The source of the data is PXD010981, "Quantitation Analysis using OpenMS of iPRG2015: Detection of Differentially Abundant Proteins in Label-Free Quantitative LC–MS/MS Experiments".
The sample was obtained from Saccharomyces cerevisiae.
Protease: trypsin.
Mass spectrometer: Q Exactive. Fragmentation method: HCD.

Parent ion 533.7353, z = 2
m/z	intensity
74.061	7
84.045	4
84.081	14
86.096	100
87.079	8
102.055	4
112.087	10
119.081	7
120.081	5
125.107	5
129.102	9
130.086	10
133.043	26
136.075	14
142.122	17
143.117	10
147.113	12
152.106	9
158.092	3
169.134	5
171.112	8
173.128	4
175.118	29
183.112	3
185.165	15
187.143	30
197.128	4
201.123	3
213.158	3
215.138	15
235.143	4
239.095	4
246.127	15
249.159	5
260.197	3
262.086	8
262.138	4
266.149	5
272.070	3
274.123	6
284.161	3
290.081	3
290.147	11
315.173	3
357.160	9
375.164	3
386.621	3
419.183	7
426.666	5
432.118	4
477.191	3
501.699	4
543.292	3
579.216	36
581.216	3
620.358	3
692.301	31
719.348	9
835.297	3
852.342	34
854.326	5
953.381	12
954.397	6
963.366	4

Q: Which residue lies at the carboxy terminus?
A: Arginine, i.e. R.

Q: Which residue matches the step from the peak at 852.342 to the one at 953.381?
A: The difference is 101.039, which corresponds to threonine (T), residue mass 101.048.

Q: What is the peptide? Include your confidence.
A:
#1 LTC[+57.0215]LC[+57.0215]EDR 99%

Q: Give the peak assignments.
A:
- 175.118: y1
- 290.147: y2
- 419.183: y3
- 579.216: y4
- 692.301: y5
- 852.342: y6
- 426.666: y6^2
- 953.381: y7
- 477.191: y7^2
- 215.138: b2
- 375.164: b3
- 158.092: y1-17
- 835.297: y6-17
- 197.128: b2-18
- 357.160: b3-18
- 187.143: a2
- 262.086: int(TC[+57.0215])
- 272.070: int(C[+57.0215]E-18)
- 290.081: int(C[+57.0215]E)
- 74.061: immonium T
- 84.045: immonium E-18
- 86.096: immonium L/I
- 102.055: immonium E
- 112.087: immonium R-17
- 133.043: immonium C(cam)

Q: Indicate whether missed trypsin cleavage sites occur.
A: Count: 0.

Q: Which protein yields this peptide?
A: ADP-ribosylation factor GTPase-activating protein GCS1 (GCS1, P35197), residues 118 to 125.

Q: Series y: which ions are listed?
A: y1, y2, y3, y4, y5, y6 and y7.

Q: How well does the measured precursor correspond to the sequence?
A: Expected m/z 533.7364; deviation -2.1 ppm.